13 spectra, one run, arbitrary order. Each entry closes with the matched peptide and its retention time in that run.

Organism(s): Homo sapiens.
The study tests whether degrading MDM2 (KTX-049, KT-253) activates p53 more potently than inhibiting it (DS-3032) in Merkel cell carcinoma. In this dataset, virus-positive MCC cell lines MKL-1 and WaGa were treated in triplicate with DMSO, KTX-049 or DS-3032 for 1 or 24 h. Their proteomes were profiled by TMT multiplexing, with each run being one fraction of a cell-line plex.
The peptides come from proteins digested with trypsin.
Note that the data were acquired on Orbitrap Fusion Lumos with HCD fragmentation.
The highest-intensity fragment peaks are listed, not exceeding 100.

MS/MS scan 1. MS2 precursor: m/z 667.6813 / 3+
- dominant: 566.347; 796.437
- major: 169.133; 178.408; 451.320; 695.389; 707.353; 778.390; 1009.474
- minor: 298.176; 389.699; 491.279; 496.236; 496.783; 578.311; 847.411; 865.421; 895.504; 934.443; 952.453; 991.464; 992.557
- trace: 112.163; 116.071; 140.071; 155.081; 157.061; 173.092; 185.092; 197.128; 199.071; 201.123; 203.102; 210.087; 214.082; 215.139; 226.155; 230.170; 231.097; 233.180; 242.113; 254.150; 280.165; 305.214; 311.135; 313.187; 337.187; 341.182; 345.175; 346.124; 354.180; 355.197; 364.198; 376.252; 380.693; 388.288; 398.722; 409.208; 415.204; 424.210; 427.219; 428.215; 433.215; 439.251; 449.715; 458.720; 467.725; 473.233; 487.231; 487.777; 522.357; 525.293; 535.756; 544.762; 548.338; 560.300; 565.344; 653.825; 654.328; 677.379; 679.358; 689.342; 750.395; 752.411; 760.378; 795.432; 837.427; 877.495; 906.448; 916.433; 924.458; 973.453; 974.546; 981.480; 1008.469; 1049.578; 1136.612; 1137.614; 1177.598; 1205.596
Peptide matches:
- (+304.21)-ADSEASSGPVTEDK(+304.21) (confidence 0.99)
Fragment ions: y1+ (451.320); y2+ (566.347); y3+ (695.389); y4+ (796.437); y4++ (398.722); y5+ (895.504); y6+ (992.557); y6++ (496.783); y7+ (1049.578); y7++ (525.293); y8+ (1136.612); b1+ (376.252); b2+ (491.279); b3+ (578.311); b4+ (707.353); b5+ (778.390); b6+ (865.421); b7+ (952.453); b8+ (1009.474); b10+ (1205.596); y2-H2O+ (548.338); y3-H2O+ (677.379); y5-H2O+ (877.495); y5-H2O++ (439.251); y6-H2O+ (974.546); y6-H2O++ (487.777); b3-H2O+ (560.300); b4-H2O+ (689.342); b5-H2O+ (760.378); b6-H2O+ (847.411); b7-H2O+ (934.443); b8-H2O+ (991.464); a4+ (679.358); a5+ (750.395); a6+ (837.427); a7+ (924.458); a8+ (981.480); a10+ (1177.598); internal GP (155.081); internal PV-CO (169.133); internal PV (197.128); internal VT (201.123); internal TE-CO (203.102); internal TE (231.097); internal SGP (242.113); internal GPV (254.150); internal PVT-H2O (280.165); internal PVT (298.176); internal SGPV (341.182); internal TED (346.124); internal GPVT (355.197); internal PVTE (427.219); whole tag (305.214); y8+ isotope (1137.614)
Retention time: 9.7 min

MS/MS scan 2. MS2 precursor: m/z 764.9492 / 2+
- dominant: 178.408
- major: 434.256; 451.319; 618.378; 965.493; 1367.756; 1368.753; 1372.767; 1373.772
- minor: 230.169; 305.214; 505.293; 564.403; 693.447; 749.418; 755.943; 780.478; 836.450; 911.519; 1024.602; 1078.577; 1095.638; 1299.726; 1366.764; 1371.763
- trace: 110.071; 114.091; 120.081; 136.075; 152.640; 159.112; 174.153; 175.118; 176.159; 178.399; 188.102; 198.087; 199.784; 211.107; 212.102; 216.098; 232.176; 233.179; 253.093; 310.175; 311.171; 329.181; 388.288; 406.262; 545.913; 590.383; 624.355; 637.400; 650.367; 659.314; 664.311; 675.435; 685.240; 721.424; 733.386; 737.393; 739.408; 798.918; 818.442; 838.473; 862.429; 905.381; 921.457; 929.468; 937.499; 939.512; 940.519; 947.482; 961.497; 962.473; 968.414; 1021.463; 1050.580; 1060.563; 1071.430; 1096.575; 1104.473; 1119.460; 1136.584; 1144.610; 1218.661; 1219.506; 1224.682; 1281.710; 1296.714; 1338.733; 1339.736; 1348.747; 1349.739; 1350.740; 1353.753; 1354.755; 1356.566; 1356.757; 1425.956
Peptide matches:
- (+304.21)-EALMSELK(+304.21) (confidence 0.99)
Fragment ions: y1+ (451.319); y2+ (564.403); y3+ (693.447); y4+ (780.478); y5+ (911.519); y6+ (1024.602); y7+ (1095.638); b1+ (434.256); b2+ (505.293); b3+ (618.378); b4+ (749.418); b5+ (836.450); b6+ (965.493); b7+ (1078.577); y3-H2O+ (675.435); b5-H2O+ (818.442); b6-H2O+ (947.482); b7-H2O+ (1060.563); a1+ (406.262); a3+ (590.383); a4+ (721.424); a6+ (937.499); a7+ (1050.580); parent-H2O++ (755.943); whole tag (305.214)
Retention time: 42.5 min

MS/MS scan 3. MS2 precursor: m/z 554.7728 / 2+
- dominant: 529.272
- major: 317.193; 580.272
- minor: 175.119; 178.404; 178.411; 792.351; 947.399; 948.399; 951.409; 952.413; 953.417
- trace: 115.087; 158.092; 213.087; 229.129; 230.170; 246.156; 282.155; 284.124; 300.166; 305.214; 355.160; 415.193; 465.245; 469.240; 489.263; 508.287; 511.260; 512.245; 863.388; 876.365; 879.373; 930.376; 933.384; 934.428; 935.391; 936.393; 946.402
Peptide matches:
- (+304.21)-C(+57.02)DPDAAR (confidence 0.99)
Fragment ions: y1+ (175.119); y2+ (246.156); y3+ (317.193); y5+ (529.272); b1+ (465.245); b2+ (580.272); b4+ (792.351); b5+ (863.388); b6+ (934.428); y1-NH3+ (158.092); y2-NH3+ (229.129); y3-NH3+ (300.166); y4-NH3+ (415.193); y5-H2O+ (511.260); y5-NH3+ (512.245); internal DP (213.087); internal PDA (284.124); internal PDAA (355.160); whole tag (305.214)
Retention time: 5.2 min

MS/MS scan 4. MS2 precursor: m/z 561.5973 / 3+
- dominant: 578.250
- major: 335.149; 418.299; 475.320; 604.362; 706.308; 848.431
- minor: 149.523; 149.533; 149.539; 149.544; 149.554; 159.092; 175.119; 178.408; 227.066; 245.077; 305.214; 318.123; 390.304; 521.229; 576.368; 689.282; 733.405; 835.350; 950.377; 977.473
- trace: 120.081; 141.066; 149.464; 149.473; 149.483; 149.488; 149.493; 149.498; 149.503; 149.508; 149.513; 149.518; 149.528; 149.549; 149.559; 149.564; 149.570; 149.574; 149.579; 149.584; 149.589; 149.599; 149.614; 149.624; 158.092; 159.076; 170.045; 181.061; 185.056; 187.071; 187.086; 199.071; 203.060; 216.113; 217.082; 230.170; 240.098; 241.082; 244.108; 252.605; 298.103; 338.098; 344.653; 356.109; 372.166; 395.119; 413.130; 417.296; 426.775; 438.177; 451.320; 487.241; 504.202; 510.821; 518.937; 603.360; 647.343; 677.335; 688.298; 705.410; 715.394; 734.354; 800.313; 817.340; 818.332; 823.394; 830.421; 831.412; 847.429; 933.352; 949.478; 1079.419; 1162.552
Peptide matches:
- (+304.21)-LGEEDEQGWC(+57.02)R (confidence 0.99)
Fragment ions: y1+ (175.119); y2+ (335.149); y3+ (521.229); y4+ (578.250); y5+ (706.308); y6+ (835.350); y7+ (950.377); y8+ (1079.419); b1+ (418.299); b2+ (475.320); b3+ (604.362); b4+ (733.405); b5+ (848.431); b6+ (977.473); b8+ (1162.552); y1-NH3+ (158.092); y2-NH3+ (318.123); y3-NH3+ (504.202); y3-NH3++ (252.605); y5-NH3+ (689.282); y6-H2O+ (817.340); y6-NH3+ (818.332); y7-NH3+ (933.352); b4-H2O+ (715.394); b5-H2O+ (830.421); a1+ (390.304); a3+ (576.368); a4+ (705.410); a6+ (949.478); internal GE-CO (159.076); internal GE (187.071); internal GW-CO (216.113); internal ED-CO (217.082); internal ED-H2O (227.066); internal GW (244.108); internal ED (245.077); internal QGW (372.166); W immonium (159.092); whole tag (305.214)
Retention time: 14.9 min

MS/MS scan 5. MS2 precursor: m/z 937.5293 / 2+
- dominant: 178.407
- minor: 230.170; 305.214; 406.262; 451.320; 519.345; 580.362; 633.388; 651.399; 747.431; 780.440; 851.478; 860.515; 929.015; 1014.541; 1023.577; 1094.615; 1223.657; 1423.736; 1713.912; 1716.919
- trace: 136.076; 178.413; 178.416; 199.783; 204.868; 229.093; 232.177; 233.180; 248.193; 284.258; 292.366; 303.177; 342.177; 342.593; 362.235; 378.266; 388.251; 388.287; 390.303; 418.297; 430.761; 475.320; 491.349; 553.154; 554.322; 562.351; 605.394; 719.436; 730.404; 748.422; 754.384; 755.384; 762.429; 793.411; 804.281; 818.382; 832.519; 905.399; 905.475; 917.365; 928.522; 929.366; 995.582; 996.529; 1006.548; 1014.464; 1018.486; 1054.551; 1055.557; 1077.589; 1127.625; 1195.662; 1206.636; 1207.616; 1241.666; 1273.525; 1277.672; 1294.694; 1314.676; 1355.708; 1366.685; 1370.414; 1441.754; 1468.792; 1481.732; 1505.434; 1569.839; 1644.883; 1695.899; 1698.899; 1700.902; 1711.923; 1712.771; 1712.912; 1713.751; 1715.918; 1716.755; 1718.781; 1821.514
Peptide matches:
- (+304.21)-TLNNLYAEAEK(+304.21) (confidence 0.99)
Fragment ions: y1+ (451.320); y2+ (580.362); y3+ (651.399); y4+ (780.440); y5+ (851.478); y6+ (1014.541); y7+ (1127.625); y8+ (1241.666); y9+ (1355.708); y10+ (1468.792); b1+ (406.262); b2+ (519.345); b3+ (633.388); b4+ (747.431); b5+ (860.515); b6+ (1023.577); b7+ (1094.615); b8+ (1223.657); b9+ (1294.694); b10+ (1423.736); y2-H2O+ (562.351); y4-H2O+ (762.429); y6-H2O+ (996.529); b4-NH3+ (730.404); b6-NH3+ (1006.548); b7-NH3+ (1077.589); b8-NH3+ (1206.636); b9-NH3+ (1277.672); a1+ (378.266); a2+ (491.349); a3+ (605.394); a4+ (719.436); a5+ (832.519); a6+ (995.582); a8+ (1195.662); parent-H2O++ (928.522); parent-NH3++ (929.015); internal NN (229.093); internal LNN (342.177); Y immonium (136.076); whole tag (305.214)
Retention time: 35.9 min

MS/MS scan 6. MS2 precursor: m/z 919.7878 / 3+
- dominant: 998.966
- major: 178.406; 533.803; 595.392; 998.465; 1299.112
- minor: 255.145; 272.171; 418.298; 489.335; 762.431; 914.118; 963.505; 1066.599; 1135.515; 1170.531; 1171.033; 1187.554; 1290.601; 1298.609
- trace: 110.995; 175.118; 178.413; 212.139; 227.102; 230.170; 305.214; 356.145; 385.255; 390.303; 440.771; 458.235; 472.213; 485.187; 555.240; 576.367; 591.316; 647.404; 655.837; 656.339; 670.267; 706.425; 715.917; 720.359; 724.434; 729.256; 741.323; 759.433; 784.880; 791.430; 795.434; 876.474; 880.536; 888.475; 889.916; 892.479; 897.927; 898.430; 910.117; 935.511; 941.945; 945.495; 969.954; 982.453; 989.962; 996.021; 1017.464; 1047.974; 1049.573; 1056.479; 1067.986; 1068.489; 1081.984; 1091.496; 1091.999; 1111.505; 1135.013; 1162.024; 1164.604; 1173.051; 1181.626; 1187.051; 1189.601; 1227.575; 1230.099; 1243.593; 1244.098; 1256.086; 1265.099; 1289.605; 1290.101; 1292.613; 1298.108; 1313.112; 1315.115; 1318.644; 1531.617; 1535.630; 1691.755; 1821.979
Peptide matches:
- (+304.21)-LASADGGSPEEEEDGEREPLLPR (confidence 0.99)
Fragment ions: y1+ (175.118); y2+ (272.171); y3+ (385.255); y5+ (595.392); y6+ (724.434); y7+ (880.536); y7++ (440.771); y9+ (1066.599); y9++ (533.803); y10+ (1181.626); y10++ (591.316); y11++ (655.837); y12++ (720.359); y13++ (784.880); y15++ (897.927); y17++ (969.954); y18++ (998.465); y20++ (1091.496); y21++ (1135.013); y22++ (1170.531); b1+ (418.298); b2+ (489.335); b3+ (576.367); b4+ (647.404); b5+ (762.431); b7+ (876.474); b8+ (963.505); b10+ (1189.601); b11+ (1318.644); b14+ (1691.755); b17++ (1017.464); b18++ (1081.984); b20++ (1187.051); b21++ (1243.593); y2-NH3+ (255.145); y6-H2O+ (706.425); y9-NH3+ (1049.573); y10-NH3+ (1164.604); y22-NH3++ (1162.024); b8-H2O+ (945.495); a1+ (390.303); a8+ (935.511); parent-NH3+++ (914.118); internal PE (227.102); internal PEE (356.145); internal GERE (472.213); internal PEEE (485.187); internal PEEEED (729.256); whole tag (305.214); y11++ isotope (656.339); y15++ isotope (898.430); y18++ isotope (998.966); y20++ isotope (1091.999); y22++ isotope (1171.033); b21++ isotope (1244.098)
Retention time: 26.0 min

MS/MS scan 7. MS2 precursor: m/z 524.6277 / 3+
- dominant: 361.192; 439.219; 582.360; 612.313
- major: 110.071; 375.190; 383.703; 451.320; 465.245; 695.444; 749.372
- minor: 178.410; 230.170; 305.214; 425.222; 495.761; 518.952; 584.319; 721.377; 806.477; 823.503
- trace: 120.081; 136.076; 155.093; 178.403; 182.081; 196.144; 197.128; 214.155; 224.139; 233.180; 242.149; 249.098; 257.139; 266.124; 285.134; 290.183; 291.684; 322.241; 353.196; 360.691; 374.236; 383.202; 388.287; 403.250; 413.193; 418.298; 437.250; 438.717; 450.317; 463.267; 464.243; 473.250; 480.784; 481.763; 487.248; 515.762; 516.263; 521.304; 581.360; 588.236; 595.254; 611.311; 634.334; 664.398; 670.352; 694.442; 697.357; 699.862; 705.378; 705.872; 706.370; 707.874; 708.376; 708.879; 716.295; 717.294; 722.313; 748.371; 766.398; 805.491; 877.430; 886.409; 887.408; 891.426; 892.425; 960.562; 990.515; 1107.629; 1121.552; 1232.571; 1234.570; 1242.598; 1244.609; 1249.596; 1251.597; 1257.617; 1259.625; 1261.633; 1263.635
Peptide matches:
- (+304.21)-C(+57.02)FHQLMK(+304.21) (confidence 0.99)
Fragment ions: y1+ (451.320); y2+ (582.360); y2++ (291.684); y3+ (695.444); y4+ (823.503); y5+ (960.562); y5++ (480.784); y6+ (1107.629); b1+ (465.245); b2+ (612.313); b3+ (749.372); b3++ (375.190); b4+ (877.430); b4++ (439.219); b5+ (990.515); b5++ (495.761); b6+ (1121.552); y4-H2O+ (805.491); y4-NH3+ (806.477); b5-NH3++ (487.248); a1+ (437.250); a2+ (584.319); a3+ (721.377); parent-NH3+++ (518.952); internal QL-CO (214.155); internal QL (242.149); internal FH-CO (257.139); internal HQ (266.124); internal FH (285.134); internal FHQ (413.193); H immonium (110.071); F immonium (120.081); whole tag (305.214)
Retention time: 20.2 min

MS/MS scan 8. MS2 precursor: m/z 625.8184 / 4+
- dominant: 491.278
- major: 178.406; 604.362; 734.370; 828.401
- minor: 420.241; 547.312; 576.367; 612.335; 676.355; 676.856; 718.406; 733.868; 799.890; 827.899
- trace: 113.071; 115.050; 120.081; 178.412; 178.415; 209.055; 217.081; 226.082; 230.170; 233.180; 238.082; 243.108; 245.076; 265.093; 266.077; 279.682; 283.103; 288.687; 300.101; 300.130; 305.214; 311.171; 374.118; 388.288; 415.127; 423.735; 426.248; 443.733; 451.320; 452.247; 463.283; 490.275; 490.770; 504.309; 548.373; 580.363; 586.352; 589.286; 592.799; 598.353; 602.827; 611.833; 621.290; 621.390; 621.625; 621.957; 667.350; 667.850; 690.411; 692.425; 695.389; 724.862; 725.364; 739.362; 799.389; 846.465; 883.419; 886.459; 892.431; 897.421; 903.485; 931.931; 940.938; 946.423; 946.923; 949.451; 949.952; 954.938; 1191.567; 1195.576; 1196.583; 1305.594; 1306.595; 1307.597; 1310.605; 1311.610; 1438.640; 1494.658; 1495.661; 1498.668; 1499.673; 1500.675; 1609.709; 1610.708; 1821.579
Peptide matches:
- (+304.21)-DAINQGMDEELERDEK(+304.21) (confidence 0.99)
Fragment ions: y1+ (451.320); y2+ (580.363); y3+ (695.389); y4++ (426.248); y5++ (490.770); y6++ (547.312); y7++ (611.833); y8++ (676.355); y9++ (733.868); y10++ (799.389); y11++ (827.899); b1+ (420.241); b2+ (491.278); b3+ (604.362); b4+ (718.406); b5+ (846.465); b6+ (903.485); y7-H2O++ (602.827); y8-H2O++ (667.350); y9-H2O++ (724.862); y12-NH3++ (883.419); b3-H2O+ (586.352); b6-NH3+ (886.459); a2+ (463.283); a3+ (576.367); a4+ (690.411); internal DE-CO (217.081); internal NQ (243.108); internal DE (245.076); internal NQG (300.130); internal DEE (374.118); whole tag (305.214); y7++ isotope (612.335); y8-H2O++ isotope (667.850); y8++ isotope (676.856); y9-H2O++ isotope (725.364); y9++ isotope (734.370)
Retention time: 22.5 min

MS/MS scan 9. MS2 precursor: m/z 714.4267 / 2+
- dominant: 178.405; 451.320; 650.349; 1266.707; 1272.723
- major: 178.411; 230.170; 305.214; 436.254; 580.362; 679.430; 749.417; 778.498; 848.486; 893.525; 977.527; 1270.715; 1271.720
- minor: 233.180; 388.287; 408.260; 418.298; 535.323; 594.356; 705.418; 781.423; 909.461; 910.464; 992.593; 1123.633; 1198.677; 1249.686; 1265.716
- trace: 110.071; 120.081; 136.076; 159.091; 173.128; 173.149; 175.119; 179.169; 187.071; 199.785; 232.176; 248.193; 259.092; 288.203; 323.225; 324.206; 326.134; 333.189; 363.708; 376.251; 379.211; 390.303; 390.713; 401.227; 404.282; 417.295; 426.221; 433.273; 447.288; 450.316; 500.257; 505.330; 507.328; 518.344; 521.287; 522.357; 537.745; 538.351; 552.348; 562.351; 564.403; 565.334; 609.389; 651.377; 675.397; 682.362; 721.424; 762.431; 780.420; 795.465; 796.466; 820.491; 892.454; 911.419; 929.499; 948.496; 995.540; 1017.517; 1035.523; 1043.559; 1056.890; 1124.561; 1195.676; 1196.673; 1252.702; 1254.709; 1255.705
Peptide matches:
- (+304.21)-MVDVVEK(+304.21) (confidence 0.99)
Fragment ions: y1+ (451.320); y2+ (580.362); y3+ (679.430); y4+ (778.498); y5+ (893.525); y6+ (992.593); b1+ (436.254); b2+ (535.323); b3+ (650.349); b4+ (749.417); b5+ (848.486); b6+ (977.527); y2-H2O+ (562.351); a1+ (408.260); a2+ (507.328); a4+ (721.424); a5+ (820.491); parent-H2O++ (705.418); whole tag (305.214)
Retention time: 31.0 min

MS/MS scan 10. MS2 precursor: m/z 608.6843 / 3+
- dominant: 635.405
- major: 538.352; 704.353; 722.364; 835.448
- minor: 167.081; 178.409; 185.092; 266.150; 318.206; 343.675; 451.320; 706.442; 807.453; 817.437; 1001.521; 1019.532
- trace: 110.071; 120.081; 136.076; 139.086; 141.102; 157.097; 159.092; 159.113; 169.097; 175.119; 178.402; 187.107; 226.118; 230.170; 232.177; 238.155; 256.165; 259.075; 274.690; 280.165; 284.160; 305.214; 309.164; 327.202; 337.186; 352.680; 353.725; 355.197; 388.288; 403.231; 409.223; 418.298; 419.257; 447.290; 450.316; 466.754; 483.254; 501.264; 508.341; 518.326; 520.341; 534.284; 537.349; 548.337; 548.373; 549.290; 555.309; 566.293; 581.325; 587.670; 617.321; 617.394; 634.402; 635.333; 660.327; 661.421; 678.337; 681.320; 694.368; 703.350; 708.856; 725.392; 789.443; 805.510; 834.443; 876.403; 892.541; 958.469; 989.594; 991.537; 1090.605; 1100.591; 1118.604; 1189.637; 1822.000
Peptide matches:
- (+304.21)-NDTSLPSVAPSK(+304.21) (confidence 0.99)
Fragment ions: y1+ (451.320); y2+ (538.352); y3+ (635.405); y3++ (318.206); y4+ (706.442); y4++ (353.725); y5+ (805.510); y6+ (892.541); y7+ (989.594); b1+ (419.257); b2+ (534.284); b3+ (635.333); b4+ (722.364); b5+ (835.448); b7+ (1019.532); b8+ (1118.604); b9+ (1189.637); y2-H2O+ (520.341); y3-H2O+ (617.394); b3-H2O+ (617.321); b4-H2O+ (704.353); b5-H2O+ (817.437); b7-H2O+ (1001.521); b8-H2O+ (1100.591); a4+ (694.368); a5+ (807.453); a7+ (991.537); a8+ (1090.605); internal AP-CO (141.102); internal PS-CO (157.097); internal SV-CO (159.113); internal PS-H2O (167.081); internal AP (169.097); internal PS (185.092); internal SV (187.107); internal PSV-H2O (266.150); internal PSV (284.160); internal PSVA (355.197); whole tag (305.214)
Retention time: 23.5 min

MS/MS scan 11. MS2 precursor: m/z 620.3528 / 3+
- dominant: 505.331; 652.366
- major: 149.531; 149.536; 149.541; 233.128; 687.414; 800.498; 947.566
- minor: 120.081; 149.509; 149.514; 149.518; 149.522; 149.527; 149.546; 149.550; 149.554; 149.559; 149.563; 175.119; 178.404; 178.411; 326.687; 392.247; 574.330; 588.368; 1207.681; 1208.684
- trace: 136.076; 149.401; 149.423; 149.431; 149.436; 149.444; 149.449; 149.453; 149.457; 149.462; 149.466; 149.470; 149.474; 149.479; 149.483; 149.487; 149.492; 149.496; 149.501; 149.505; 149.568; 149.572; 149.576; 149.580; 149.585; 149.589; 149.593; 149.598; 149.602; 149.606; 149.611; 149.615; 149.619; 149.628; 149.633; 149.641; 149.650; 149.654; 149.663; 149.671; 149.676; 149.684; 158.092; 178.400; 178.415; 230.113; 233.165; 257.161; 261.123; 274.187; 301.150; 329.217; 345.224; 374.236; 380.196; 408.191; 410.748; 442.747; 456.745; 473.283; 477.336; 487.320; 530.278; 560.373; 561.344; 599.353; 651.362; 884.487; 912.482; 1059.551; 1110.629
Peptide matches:
- (+304.21)-SLM(+15.99)PYFLLTQAVR (confidence 0.99)
Fragment ions: y1+ (175.119); y2+ (274.187); y3+ (345.224); y4+ (473.283); y5+ (574.330); y6+ (687.414); y7+ (800.498); y8+ (947.566); y9+ (1110.629); y10+ (1207.681); b1+ (392.247); b2+ (505.331); b3+ (652.366); b5+ (912.482); b6+ (1059.551); y1-NH3+ (158.092); y2-NH3+ (257.161); b2-H2O+ (487.320); b3-CH4SO+ (588.368); a2+ (477.336); a5+ (884.487); internal TQA (301.150); internal PYF (408.191); F immonium (120.081); Y immonium (136.076); y10+ isotope (1208.684)
Retention time: 80.3 min

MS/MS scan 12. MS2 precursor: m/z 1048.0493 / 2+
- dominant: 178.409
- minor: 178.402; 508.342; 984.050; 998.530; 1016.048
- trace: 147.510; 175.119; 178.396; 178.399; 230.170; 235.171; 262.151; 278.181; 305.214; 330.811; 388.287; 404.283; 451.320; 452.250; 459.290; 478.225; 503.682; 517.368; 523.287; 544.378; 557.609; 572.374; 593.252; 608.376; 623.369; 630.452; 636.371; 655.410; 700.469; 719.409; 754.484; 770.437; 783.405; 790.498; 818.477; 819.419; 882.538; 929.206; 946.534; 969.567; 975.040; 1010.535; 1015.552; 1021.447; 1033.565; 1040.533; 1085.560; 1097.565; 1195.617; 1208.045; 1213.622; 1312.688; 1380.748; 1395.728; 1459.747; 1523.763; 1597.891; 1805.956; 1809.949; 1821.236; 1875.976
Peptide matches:
- (+304.21)-M(+15.99)AIM(+15.99)VQSPMFDGK(+304.21) (confidence 0.99)
Fragment ions: y1+ (451.320); y2+ (508.342); y3+ (623.369); y4+ (770.437); y6+ (998.530); y7+ (1085.560); y8+ (1213.622); y9+ (1312.688); b1+ (452.250); b2+ (523.287); b3+ (636.371); b4+ (783.405); b6+ (1010.535); b7+ (1097.565); y8-H2O+ (1195.617); y10-CH4SO+ (1395.728); b2-CH4SO+ (459.290); b3-CH4SO+ (572.374); b4-CH4SO+ (719.409); b5-CH4SO+ (818.477); b6-CH4SO+ (946.534); b7-CH4SO+ (1033.565); b11-CH4SO+ (1523.763); a3+ (608.376); parent-CH4SO++ (1016.048); whole tag (305.214)
Likely also present: (+304.21)-VLLGEEEALEDDSESR (2+, m/z 1048.02): y1+ (175.119); y2+ (262.151); y4+ (478.225); b2+ (517.368); y5+ (593.252); b3+ (630.452); y9+ (1021.447)
Retention time: 43.5 min

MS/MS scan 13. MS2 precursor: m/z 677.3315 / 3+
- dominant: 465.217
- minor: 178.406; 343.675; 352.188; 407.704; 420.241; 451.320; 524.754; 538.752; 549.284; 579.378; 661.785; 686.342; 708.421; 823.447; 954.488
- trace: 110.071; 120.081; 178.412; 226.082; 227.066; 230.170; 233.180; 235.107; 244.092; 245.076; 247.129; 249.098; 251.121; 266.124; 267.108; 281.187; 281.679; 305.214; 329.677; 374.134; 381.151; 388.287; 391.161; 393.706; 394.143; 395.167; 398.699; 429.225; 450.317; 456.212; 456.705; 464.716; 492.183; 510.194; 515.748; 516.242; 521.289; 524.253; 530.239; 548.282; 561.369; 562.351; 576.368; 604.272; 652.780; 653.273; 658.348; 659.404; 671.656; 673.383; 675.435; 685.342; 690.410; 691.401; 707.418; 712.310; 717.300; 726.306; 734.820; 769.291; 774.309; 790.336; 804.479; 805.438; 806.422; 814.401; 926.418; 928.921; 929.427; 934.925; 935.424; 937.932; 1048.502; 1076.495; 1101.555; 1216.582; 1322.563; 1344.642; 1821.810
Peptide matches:
- (+304.21)-DEHQDFMDEQK(+304.21) (confidence 0.99)
Fragment ions: y1+ (451.320); y2+ (579.378); y3+ (708.421); y4+ (823.447); y5+ (954.488); y6+ (1101.555); y7+ (1216.582); y8+ (1344.642); b1+ (420.241); b2+ (549.284); b3+ (686.342); b3++ (343.675); b4+ (814.401); b4++ (407.704); b5+ (929.427); b5++ (465.217); b6+ (1076.495); b6++ (538.752); b7++ (604.272); b8+ (1322.563); b8++ (661.785); b9++ (726.306); b10++ (790.336); y2-H2O+ (561.369); y2-NH3+ (562.351); y2-NH3++ (281.679); y3-H2O+ (690.410); y4-H2O+ (805.438); y4-NH3+ (806.422); b4-H2O++ (398.699); b5-H2O++ (456.212); b5-NH3++ (456.705); b6-NH3++ (530.239); b8-H2O++ (652.780); b8-NH3++ (653.273); b9-H2O++ (717.300); a2+ (521.289); a3+ (658.348); a6+ (1048.502); parent-NH3+++ (671.656); internal DE-H2O (227.066); internal QD (244.092); internal DE (245.076); internal EH-H2O (249.098); internal HQ (266.124); internal EH (267.108); internal HQD (381.151); internal QDF (391.161); internal DFM (394.143); internal EHQ (395.167); internal EHQD (510.194); H immonium (110.071); F immonium (120.081); whole tag (305.214)
Retention time: 11.9 min